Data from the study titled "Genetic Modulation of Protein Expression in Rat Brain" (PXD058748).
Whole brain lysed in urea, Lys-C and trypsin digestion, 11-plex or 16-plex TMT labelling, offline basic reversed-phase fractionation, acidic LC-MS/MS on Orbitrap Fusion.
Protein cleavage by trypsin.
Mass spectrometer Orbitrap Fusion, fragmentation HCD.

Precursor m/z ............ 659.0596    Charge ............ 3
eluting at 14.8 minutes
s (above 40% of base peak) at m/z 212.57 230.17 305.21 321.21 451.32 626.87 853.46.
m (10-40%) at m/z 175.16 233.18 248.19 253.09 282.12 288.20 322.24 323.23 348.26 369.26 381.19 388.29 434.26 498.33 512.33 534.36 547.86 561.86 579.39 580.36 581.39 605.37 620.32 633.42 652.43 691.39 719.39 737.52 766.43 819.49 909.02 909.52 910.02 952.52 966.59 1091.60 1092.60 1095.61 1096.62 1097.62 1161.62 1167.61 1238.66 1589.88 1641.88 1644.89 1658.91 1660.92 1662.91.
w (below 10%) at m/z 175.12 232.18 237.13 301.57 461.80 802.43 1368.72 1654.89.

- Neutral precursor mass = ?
  1974.157 Da, calculated as (m/z − 1.00728) × 3.

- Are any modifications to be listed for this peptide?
  Yes, record a TMTpro tag on the N-terminus, a TMTpro tag on K1 and a TMTpro tag on K11.

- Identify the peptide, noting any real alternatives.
  [+304.2071]-K[+304.2071]AGGTVSGEEK[+304.2071], probability 99%

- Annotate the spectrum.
  451.32: y1; 580.36: y2; 766.43: y4; 853.46: y5; 952.52: y6; 1167.61: y9; 1238.66: y10; 737.52: b1; 369.26: b1++; 461.80: b4++; 512.33: b5++; 561.86: b6++; 605.37: b7++; 691.39: y3-H2O; 305.21: cleaved tag

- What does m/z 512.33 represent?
  Assignment for m/z 512.33: b5++, i.e. the first 5 residues (KAGGT), charge 2+.

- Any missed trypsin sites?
  Cleavage did not occur after K1; the total is 1.

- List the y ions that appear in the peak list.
  y1, y2, y4, y5, y6, y9 and y10.